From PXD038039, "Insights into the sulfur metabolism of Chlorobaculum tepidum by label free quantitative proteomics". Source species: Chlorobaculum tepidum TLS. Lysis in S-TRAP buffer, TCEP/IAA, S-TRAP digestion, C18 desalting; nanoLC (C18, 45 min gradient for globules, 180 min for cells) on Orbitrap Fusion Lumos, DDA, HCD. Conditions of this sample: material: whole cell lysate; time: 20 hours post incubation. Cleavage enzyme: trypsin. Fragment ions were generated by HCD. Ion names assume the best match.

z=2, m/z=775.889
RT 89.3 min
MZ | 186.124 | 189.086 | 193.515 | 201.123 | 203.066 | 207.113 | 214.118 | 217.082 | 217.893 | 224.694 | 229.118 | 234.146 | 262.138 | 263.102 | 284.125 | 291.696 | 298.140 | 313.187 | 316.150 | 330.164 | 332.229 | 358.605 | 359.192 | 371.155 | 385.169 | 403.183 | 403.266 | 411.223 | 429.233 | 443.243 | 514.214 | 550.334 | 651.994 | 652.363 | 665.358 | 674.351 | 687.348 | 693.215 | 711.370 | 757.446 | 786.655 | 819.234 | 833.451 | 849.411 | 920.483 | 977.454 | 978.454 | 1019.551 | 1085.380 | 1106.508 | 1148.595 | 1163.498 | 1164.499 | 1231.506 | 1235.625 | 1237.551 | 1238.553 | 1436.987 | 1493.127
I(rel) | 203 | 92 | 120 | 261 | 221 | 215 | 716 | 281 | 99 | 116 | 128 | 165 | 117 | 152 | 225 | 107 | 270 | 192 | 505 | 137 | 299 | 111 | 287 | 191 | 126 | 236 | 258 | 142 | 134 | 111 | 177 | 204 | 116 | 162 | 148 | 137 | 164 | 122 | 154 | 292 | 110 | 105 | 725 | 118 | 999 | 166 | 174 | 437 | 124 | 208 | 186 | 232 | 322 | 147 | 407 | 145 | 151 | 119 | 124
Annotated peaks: 332.229 is y3, 403.266 is y4, 550.334 is y5, 665.358 is y6, 833.451 is y8, 920.483 is y9, 1019.551 is y10, 1148.595 is y11, 1235.625 is y12, 203.066 is b2, 316.150 is b3, 403.183 is b4, 298.140 is b3-18, 385.169 is b4-18, 514.214 is b5-18, 186.124 is internal GK, 189.086 is internal SE-28, 201.123 is internal LS, 217.082 is internal SE, 229.118 is internal DL, 263.102 is internal DF, 284.125 is internal PAD, 330.164 is internal LSE, 371.155 is internal SPAD, 429.233 is internal LSEV
Sequence: SDLSEVSPADFAGKK
Match confidence: confident, 99%
Other candidates: nothing close
PTMs: none; Formula: C67H107N17O25; Backbone bonds with an ion: 10 of 14; Protein: Thiol peroxidase (tpx, Q8KED5); Species: Chlorobaculum tepidum; Precursor neutral mass: 1549.763 Da